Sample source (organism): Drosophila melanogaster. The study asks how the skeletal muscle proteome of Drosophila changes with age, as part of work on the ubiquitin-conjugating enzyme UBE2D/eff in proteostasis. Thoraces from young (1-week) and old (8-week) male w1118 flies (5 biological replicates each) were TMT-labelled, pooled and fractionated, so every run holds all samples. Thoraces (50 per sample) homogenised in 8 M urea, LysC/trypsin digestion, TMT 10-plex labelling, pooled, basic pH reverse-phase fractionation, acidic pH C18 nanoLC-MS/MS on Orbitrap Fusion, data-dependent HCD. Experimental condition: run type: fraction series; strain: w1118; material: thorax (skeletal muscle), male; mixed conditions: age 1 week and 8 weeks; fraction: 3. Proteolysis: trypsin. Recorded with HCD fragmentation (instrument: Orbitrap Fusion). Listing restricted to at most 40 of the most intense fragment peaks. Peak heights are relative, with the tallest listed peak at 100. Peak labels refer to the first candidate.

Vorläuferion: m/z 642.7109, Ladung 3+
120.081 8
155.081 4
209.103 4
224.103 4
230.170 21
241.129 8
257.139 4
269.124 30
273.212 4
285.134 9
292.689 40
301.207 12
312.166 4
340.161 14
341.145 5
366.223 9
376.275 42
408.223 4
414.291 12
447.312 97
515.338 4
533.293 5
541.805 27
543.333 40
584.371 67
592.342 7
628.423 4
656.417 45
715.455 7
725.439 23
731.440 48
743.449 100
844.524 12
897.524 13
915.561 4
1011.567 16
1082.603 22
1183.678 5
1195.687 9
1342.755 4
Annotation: 120.08 -> imm F, 155.08 -> internal PG, 209.10 -> internal HA, 230.17 -> tag ion, 257.14 -> internal FH-CO, 269.12 -> internal PGN, 273.21 -> a1+, 285.13 -> internal FH, 292.69 -> y3++, 301.21 -> b1+, 340.16 -> internal PGNA, 366.22 -> y4++, 376.28 -> y1+, 414.29 -> b2+, 447.31 -> y2+, 515.34 -> a3+, 543.33 -> b3+, 584.37 -> y3+, 592.34 -> y9++, 628.42 -> a4+, 656.42 -> b4+, 715.46 -> a5+, 725.44 -> b5-H2O+, 731.44 -> y4+, 743.45 -> b5+, 844.52 -> y5+, 897.52 -> b7+, 915.56 -> y6+, 1011.57 -> b8+, 1082.60 -> b9+, 1183.68 -> y9+, 1195.69 -> b10+, 1342.76 -> b11+
Sequence: (tmt)-AIELSPGNALFHAK(tmt)
Match probability: 99%
Modifications: a TMT 6/10/11-plex tag on the N-terminus and a TMT 6/10/11-plex tag on K14; Precursor error: -1.6 ppm; Explained intensity: 93%; Protein's organism: Drosophila melanogaster; Order not shown by the fragments: P6-G7